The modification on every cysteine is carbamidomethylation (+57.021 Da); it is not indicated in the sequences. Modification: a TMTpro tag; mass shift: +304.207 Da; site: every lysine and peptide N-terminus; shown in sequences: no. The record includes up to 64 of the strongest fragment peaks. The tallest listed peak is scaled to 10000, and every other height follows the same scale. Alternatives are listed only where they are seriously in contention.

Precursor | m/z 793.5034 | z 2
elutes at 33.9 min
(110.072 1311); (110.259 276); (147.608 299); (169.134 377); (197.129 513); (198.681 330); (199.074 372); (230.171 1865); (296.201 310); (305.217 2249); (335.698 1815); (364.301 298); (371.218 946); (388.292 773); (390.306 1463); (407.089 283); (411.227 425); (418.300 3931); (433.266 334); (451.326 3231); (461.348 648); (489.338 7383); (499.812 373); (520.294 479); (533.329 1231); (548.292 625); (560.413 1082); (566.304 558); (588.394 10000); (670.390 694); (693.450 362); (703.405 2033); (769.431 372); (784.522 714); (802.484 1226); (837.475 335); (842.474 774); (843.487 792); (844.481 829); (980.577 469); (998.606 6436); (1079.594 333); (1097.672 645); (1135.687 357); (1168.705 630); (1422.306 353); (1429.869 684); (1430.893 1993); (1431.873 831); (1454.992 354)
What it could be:
1) LAVPVVDHK (prob. 0.99)
Modified residues: only the fixed ones
Calculated mass: 1584.9849 Da
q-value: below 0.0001
Protein: Tripartite motif-containing protein 3 (Trim3, Q9R1R2)
Organism: Mus musculus
Marked peaks: 110.072 = imm(H) | 169.134 = VP-CO internal | 197.129 = VP internal | 305.217 = intact tag | 390.306 = a1 | 411.227 = PVVD internal | 418.300 = b1 | 451.326 = y1 | 461.348 = a2 | 489.338 = b2 | 560.413 = a3 | 588.394 = b3 | 703.405 = y3 | 784.522 = b5 | 802.484 = y4 | 980.577 = y6-H2O | 998.606 = b7 | 1097.672 = y7 | 1135.687 = b8 | 1168.705 = y8

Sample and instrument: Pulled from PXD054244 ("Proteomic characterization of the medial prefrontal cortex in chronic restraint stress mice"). The sample was obtained from Mus musculus. The sample: material: medial prefrontal cortex. Proteins were digested with trypsin. Which instrument? Orbitrap Fusion Lumos.